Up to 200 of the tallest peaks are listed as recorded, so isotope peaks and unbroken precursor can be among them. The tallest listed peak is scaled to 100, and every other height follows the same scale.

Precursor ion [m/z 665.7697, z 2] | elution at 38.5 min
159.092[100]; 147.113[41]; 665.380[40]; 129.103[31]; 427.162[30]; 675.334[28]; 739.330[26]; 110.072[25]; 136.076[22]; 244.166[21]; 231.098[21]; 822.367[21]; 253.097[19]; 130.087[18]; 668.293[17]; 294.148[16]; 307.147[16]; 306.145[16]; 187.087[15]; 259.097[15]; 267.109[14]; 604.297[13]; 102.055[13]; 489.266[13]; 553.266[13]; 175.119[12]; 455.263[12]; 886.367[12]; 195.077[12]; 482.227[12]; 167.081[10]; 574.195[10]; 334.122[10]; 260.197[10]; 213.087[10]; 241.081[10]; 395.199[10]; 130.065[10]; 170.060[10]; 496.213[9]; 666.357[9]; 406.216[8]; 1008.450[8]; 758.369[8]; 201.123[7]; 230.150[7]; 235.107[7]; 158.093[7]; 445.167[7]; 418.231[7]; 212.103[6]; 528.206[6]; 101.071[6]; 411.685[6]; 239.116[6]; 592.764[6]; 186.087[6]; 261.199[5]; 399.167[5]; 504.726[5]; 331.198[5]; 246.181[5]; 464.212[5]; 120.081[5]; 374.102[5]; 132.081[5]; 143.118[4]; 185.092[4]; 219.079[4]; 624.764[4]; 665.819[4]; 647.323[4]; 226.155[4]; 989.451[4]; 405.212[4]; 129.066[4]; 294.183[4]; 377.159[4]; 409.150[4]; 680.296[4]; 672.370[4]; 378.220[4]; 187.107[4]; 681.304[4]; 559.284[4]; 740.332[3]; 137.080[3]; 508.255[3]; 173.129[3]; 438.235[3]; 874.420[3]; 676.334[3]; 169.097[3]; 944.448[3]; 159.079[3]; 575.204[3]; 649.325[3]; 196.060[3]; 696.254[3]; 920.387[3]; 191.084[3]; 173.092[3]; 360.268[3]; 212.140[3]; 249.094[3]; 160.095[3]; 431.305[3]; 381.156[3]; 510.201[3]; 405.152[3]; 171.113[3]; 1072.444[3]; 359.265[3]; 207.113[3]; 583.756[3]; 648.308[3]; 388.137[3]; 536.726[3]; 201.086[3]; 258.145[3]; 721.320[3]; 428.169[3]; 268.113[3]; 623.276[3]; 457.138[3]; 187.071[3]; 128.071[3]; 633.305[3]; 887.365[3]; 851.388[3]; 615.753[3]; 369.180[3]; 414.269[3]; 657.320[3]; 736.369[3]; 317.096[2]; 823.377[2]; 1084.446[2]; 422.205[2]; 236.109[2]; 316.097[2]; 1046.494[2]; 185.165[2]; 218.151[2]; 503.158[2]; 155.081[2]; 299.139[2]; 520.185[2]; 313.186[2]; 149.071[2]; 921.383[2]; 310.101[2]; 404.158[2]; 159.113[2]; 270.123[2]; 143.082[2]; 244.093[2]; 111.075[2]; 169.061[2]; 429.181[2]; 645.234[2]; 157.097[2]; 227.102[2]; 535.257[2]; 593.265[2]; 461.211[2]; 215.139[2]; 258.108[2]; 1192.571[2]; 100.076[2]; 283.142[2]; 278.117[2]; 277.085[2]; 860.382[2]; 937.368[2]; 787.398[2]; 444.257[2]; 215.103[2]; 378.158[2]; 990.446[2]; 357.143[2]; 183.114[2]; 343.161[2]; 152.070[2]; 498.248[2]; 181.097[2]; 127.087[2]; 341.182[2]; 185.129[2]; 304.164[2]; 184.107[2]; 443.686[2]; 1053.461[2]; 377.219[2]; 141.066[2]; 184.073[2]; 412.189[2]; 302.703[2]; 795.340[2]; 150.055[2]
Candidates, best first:
* EEWM[Oxidation]ADASTM[Oxidation]K - near certain
Mods: oxidation on M4 and oxidation on M10
Calculated mass: 1329.5217 Da
Error: +2.4 ppm
Intensity explained: 44%
From protein: Uncharacterized protein Y92H12BR.3 (Y92H12BR.3, Q9BPN8)
Protein positions: 572-582
Precursor neutral mass: 1329.525 Da
Fragment ions: imm W at 159.092 | y1 at 147.113 | y1-H2O at 129.103 | b3-H2O at 427.162 | y7-CH4SO at 675.334 | y7 at 739.330 | a2 at 231.098 | y8-CH4SO at 822.367 | y1-NH3 at 130.087 | y6 at 668.293 | y2 at 294.148 | b2 at 259.097 | y6-CH4SO at 604.297 | a1 at 102.055 | y5-CH4SO at 489.266 | y5 at 553.266 | y8 at 886.367 | y4 at 482.227 | b4-H2O at 574.195 | b2-H2O at 241.081 | y3 at 395.199 | y9-CH4SO at 1008.450 | y2-CH4SO at 230.150 | b3 at 445.167 | y4-CH4SO at 418.231 | y9-NH3²⁺ at 528.206 | y8-CH4SO²⁺ at 411.685 | y9-CH4SO²⁺ at 504.726 | y3-CH4SO at 331.198 | y4-H2O at 464.212 | y7 isotope at 740.332 | y7-CH4SO isotope at 676.334 | b4-H2O isotope at 575.204 | imm W isotope at 160.095 | y9 at 1072.444 | y9²⁺ at 536.726 | y7-H2O at 721.320 | b3-H2O isotope at 428.169 | y8 isotope at 887.365 | y8-CH4SO isotope at 823.377 | WM[Oxidation]AD internal at 520.185 | b5-H2O at 645.234 | y5-H2O at 535.257 | ADA internal at 258.108 | y8²⁺ at 443.686 | y8-CH4SO²⁺ isotope at 412.189

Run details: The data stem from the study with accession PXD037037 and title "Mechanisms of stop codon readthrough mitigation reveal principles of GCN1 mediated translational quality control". The study's record names Caenorhabditis elegans and Homo sapiens. The peptides result from digestion with trypsin. For these measurements the instrument was Q Exactive HF and fragmentation was done by HCD.